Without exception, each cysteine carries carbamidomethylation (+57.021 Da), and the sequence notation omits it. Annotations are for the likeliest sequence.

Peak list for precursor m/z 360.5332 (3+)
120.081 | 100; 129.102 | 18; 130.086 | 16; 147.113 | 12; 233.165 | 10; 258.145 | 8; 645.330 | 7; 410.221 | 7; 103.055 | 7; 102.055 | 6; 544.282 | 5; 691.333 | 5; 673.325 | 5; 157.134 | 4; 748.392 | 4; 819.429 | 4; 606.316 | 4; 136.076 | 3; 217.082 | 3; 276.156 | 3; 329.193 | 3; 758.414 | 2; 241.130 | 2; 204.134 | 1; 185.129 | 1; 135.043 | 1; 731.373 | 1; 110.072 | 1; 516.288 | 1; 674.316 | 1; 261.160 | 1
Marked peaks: {"y1": 147.113, "y2": 261.160, "b2 2+": 129.102, "b6": 748.392, "b7": 819.429, "b7 2+": 410.221, "y1-NH3": 130.086, "b6-NH3": 731.373, "imm. E": 102.055, "imm. Y": 136.076}
Possible identities: {"KKAQYEANK": "80%", "something unlisted": "20%"}

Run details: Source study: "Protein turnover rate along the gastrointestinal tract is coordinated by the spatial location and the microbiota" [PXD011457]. The sample was sourced from Mus musculus. Experimental condition: treatment: germ-free. Digestion protease: trypsin. Fragmentation method: HCD.